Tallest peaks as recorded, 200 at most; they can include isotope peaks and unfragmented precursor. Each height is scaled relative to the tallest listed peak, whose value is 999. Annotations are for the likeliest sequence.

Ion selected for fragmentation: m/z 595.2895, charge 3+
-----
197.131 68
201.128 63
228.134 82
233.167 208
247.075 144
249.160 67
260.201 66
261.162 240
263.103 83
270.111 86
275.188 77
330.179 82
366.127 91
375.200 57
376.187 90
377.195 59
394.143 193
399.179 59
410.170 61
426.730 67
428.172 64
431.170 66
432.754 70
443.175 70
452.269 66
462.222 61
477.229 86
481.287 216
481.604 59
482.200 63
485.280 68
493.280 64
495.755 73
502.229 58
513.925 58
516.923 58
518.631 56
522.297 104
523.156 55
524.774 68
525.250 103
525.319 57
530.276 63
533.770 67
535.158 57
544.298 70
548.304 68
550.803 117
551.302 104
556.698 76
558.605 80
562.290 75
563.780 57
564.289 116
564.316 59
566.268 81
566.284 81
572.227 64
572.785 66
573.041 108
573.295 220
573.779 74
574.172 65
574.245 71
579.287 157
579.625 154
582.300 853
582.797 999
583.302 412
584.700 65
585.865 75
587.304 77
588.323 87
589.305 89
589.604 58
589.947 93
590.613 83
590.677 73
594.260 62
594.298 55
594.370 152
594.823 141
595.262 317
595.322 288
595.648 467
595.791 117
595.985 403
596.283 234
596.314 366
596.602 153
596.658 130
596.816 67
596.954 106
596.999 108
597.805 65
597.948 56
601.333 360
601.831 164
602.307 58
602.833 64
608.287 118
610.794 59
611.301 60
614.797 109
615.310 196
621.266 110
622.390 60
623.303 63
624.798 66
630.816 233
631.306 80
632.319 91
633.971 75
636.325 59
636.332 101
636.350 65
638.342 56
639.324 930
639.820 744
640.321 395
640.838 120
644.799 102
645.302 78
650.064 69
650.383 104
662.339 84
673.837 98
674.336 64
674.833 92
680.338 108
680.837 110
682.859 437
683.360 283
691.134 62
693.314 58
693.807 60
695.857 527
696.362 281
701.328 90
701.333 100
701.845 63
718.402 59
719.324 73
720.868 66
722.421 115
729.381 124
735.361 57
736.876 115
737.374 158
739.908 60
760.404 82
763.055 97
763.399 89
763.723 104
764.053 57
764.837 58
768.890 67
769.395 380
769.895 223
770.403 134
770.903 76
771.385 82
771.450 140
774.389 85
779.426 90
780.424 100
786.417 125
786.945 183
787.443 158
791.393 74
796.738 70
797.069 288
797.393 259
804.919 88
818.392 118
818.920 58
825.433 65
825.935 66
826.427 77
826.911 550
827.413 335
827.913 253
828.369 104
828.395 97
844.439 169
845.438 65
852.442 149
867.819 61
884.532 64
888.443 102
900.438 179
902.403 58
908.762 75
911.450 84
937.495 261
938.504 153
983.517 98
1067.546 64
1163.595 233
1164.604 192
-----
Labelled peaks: 522.297 y4, 650.383 y5 +K, 779.426 y6 +E, 937.495 y8 +SA, 533.770 y9^2 +E, 1163.595 y10 +P, 582.300 y10^2, 639.324 y11^2 +N, 695.857 y12^2 +I, 769.395 y13^2 +F, 826.911 y14^2 +D, 247.075 b2 +MD, 394.143 b3 +F, 621.266 b5 +IN, 524.774 y9-H2O^2, 525.250 y9-NH3^2, 573.295 y10-H2O^2, 573.779 y10-NH3^2, 630.816 y11-NH3^2, 760.404 y13-H2O^2, 818.392 y14-NH3^2, 589.604 precursor-NH3^3, 375.200 internal FIN, 376.187 internal DFI, 582.797 y10^2+i, 583.302 y10^2+2i, 639.820 y11^2+i, 640.321 y11^2+2i, 696.362 y12^2+i, 769.895 y13^2+i, 770.403 y13^2+2i, 770.903 y13^2+3i, 827.413 y14^2+i, 827.913 y14^2+2i, 938.504 y8+i, 1164.604 y10+i
Sequence: MDFINPESAEKFVEK
Estimated confidence: confident, 99%
Other candidates: none
Modifications: none | Molecular formula: C80H122N18O26S | Theoretical neutral mass: 1782.8498 Da | Precursor error: -1.8 ppm | Share of listed intensity explained: 37% | Backbone bonds with an ion: 10 of 14 | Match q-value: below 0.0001 | Observed mass: 1782.847 Da

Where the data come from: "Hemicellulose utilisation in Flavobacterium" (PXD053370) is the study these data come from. Species: Flavobacterium sp. F52. Whole-cell proteomics of Flavobacterium strains grown on xyloglucan versus glucose as sole carbon source to identify the machinery for xyloglucan utilisation. Triplicate cultures were compared by label-free quantification, revealing an induced polysaccharide utilisation locus (XyGUL). Experimental condition: strain: DSM2064 (UW101); material: whole cells; medium: minimal A medium with glucose. Proteins were proteolysed with trypsin. Spectrometer: Orbitrap Fusion.